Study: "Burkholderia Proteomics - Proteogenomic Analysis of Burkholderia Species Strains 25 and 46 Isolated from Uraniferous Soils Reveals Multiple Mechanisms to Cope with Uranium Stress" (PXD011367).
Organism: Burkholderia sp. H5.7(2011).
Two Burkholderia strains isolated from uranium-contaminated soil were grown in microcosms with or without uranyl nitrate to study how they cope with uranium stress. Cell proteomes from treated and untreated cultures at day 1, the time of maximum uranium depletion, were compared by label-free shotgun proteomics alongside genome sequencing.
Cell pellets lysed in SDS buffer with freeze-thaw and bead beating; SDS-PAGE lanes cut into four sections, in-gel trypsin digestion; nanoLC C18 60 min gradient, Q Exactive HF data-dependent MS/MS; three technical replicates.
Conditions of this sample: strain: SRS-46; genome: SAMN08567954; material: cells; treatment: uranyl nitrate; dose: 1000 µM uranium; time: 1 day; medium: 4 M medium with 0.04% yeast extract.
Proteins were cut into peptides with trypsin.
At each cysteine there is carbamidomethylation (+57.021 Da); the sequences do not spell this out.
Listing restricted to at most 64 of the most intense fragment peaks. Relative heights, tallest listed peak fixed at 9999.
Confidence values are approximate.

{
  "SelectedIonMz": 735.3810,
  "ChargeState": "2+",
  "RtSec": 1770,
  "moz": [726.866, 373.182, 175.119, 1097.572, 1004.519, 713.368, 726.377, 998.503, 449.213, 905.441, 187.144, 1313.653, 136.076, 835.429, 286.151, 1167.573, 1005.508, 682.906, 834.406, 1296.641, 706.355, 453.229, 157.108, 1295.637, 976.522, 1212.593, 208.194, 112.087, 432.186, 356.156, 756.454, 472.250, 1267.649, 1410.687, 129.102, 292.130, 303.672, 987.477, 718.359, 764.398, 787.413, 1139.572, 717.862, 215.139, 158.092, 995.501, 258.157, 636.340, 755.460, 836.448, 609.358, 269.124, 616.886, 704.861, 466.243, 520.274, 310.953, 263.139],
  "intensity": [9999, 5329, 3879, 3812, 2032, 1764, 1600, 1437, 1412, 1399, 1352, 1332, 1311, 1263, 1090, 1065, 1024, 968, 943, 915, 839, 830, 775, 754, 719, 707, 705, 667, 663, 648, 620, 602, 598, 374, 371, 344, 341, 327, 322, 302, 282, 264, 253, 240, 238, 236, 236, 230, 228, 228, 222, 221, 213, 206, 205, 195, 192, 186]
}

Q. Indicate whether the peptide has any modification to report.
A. None.

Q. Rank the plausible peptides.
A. RTDVYAQAVYQR
Estimated probability: 99%

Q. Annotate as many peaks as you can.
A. 112.087 [R-NH3 immonium], 136.076 [Y immonium], 157.108 [y(1)-H2O], 158.092 [y(1)-NH3], 175.119 [y(1)], 258.157 [b(2)], 263.139 [int VY], 286.151 [y(2)-NH3], 292.130 [int YQ], 356.156 [b(3)-NH3], 373.182 [b(3)], 449.213 [y(3)-NH3], 453.229 [b(8) 2+], 466.243 [y(3)], 472.250 [b(4)], 636.340 [y(5)], 706.355 [b(6)], 726.377 [prec-H2O 2+], 726.866 [prec-NH3 2+], 764.398 [y(6)], 834.406 [b(7)], 835.429 [y(7)], 905.441 [b(8)], 976.522 [a(9)], 987.477 [b(9)-NH3], 998.503 [y(8)], 1004.519 [b(9)], 1097.572 [y(9)], 1167.573 [b(10)], 1212.593 [y(10)], 1267.649 [a(11)], 1295.637 [b(11)], 1296.641 [y(11)-NH3], 1313.653 [y(11)]

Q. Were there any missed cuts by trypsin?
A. 1, after R1.